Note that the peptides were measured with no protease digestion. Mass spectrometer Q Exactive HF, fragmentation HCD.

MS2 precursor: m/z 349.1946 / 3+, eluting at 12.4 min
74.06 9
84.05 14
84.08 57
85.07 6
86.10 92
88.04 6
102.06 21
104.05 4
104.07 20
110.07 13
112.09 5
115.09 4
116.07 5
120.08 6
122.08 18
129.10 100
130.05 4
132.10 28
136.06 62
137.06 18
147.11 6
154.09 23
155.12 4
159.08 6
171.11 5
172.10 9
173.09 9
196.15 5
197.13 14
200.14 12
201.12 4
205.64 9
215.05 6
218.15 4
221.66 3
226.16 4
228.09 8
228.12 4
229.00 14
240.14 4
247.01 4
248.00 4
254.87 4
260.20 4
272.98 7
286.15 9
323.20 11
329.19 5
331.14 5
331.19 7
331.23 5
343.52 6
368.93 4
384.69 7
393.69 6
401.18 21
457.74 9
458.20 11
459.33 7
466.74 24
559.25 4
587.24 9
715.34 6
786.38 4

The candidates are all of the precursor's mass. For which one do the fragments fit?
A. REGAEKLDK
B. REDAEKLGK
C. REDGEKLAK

Answer: C, REDGEKLAK.

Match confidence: near certain, 99%
Fragment annotation:
y1++	74.06
immonium E-H2O	84.05
immonium K-NH3	84.08
immonium L/I	86.10
immonium D	88.04
immonium E	102.06
immonium R-NH3	112.09
y1-H2O+	129.10
y1+	147.11
y2-H2O+	200.14
y2-NH3+	201.12
y2+	218.15
y4-NH3++	221.66
b2+	286.15
y6++	323.20
y3+	331.23
precursor-NH3+++	343.52
b3+	401.18
b4+	458.20
y4+	459.33
a5+	559.25
b5+	587.24
b6+	715.34